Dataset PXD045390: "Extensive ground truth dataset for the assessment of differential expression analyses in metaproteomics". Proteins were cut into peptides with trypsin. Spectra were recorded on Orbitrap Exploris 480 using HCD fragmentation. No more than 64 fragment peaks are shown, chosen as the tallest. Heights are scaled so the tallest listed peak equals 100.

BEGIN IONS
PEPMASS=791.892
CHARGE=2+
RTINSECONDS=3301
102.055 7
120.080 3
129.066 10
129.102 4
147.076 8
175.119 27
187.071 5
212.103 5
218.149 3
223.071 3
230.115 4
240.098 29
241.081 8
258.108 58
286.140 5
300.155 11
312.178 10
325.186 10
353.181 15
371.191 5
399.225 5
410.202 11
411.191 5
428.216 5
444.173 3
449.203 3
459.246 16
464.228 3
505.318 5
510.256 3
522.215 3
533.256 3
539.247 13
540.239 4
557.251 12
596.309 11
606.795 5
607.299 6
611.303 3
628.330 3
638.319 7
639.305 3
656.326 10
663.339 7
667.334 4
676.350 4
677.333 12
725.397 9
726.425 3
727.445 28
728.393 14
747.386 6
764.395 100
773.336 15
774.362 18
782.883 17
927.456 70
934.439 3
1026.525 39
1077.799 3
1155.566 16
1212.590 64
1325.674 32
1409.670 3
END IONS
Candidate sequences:
1. EQIGEVYPAHFHR, 99%
Mods: none
Matched intensity: 77%
Fragment assignments: y1 = 175.119, y2 = 312.178, y3 = 459.246, y4 = 596.309, y5 = 667.334, y6 = 764.395, y7 = 927.456, y7++ = 464.228, y8 = 1026.525, y9 = 1155.566, y10 = 1212.590, y10++ = 606.795, y11 = 1325.674, y11++ = 663.339, b2 = 258.108, b3 = 371.191, b4 = 428.216, b5 = 557.251, b6 = 656.326, b2-H2O = 240.098, b2-NH3 = 241.081, b3-H2O = 353.181, b4-H2O = 410.202, b4-NH3 = 411.191, b5-H2O = 539.247, b6-H2O = 638.319, a1 = 102.055, a2 = 230.115, a6 = 628.330, p-H2O++ = 782.883, int(GE) = 187.071, int(GEV) = 286.140, int(IGE) = 300.155, int(IGEV) = 399.225, int(GEVY) = 449.203, Imm-F = 120.080, y10++ isotope = 607.299